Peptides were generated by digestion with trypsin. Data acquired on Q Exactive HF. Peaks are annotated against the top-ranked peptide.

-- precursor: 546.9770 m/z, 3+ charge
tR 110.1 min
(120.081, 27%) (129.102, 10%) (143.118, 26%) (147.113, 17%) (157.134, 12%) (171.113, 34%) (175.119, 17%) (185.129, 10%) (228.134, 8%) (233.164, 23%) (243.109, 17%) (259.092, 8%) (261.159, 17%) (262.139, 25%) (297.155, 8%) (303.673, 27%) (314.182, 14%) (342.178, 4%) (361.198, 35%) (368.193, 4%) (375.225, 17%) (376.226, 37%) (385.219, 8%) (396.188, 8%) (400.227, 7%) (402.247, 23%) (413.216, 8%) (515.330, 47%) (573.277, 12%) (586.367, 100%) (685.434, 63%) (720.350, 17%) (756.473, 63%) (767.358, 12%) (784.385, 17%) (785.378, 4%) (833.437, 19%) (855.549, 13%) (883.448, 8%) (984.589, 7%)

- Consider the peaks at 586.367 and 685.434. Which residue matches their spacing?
  The observed gap, 99.067, agrees with the residue mass of valine (V), 99.068.

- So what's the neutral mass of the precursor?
  Neutral mass: 1637.909 Da; formula: (m/z − 1.00728) × 3.

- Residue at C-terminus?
  The residue is arginine (R).

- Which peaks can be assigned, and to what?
  175.119 [y1+ +R], 402.247 [y3+ +NI], 515.330 [y4+ +L], 586.367 [y5+ +A], 685.434 [y6+ +V], 756.473 [y7+ +A], 855.549 [y8+ +V], 984.589 [y9+ +E], 243.109 [b3+ +AGN], 342.178 [b4+ +V], 413.216 [b5+ +A], 784.385 [b8+ +LEE], 883.448 [b9+ +V], 385.219 [y3-NH3+], 396.188 [b5-NH3+], 767.358 [b8-NH3+], 314.182 [a4+], 143.118 [internal VA-CO], 157.134 [internal AL-CO], 171.113 [internal VA], 185.129 [internal AL], 228.134 [internal LN], 259.092 [internal EE]

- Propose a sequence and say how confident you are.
  AGNVALEEVAVALNIR - 99%

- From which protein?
  2-isopropylmalate synthase (leuA, A0AAX1K392), residues 235 to 250.